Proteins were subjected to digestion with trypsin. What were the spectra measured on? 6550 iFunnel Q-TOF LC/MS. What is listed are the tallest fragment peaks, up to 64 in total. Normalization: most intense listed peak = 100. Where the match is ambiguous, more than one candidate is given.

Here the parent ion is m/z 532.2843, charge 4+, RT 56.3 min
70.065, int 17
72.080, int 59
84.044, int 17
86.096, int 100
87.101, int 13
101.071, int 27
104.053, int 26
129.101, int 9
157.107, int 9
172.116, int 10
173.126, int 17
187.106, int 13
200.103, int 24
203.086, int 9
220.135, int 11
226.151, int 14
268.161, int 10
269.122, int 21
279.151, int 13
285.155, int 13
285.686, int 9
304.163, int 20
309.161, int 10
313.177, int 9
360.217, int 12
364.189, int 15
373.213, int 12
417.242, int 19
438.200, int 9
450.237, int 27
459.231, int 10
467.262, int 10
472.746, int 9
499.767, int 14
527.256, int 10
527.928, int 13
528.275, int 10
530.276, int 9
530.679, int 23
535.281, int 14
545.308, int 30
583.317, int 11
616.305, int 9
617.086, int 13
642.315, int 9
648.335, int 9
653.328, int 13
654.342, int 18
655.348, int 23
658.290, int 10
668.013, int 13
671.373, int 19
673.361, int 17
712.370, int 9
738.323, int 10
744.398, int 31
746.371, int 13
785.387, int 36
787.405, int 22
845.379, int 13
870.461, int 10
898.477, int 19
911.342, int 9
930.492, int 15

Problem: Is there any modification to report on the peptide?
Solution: None to report.

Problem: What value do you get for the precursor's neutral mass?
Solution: With 1.00728 as the proton mass, (m/z − 1.00728) × 4 = 2125.108 Da.

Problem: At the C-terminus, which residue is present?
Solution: Arginine, i.e. R.

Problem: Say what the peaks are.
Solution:
ion	m/z
Imm-P	70.07
Imm-V	72.08
Imm-E-H2O	84.04
Imm-L/I	86.10
Imm-L/I M+1	87.10
Imm-Q	101.07
Imm-M	104.05
y1-H2O	157.11
SV internal	187.11
AQ internal	200.10
AM internal	203.09
b2	226.15
y2	304.16
y6-NH3++	364.19
y3	417.24
y4-NH3	528.28
y4	545.31
b5	583.32
b6	654.34
y5-H2O	655.35
y12++	671.37
y5	673.36
y6	744.40
b7	785.39
b8	898.48
y8	930.49

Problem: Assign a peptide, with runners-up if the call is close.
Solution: KPELDAMLVAQSVAQQLER
How sure: 0.99

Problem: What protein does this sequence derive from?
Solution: Small ribosomal subunit protein uS3 (rpsC, Q88QM9), residues 108 to 126.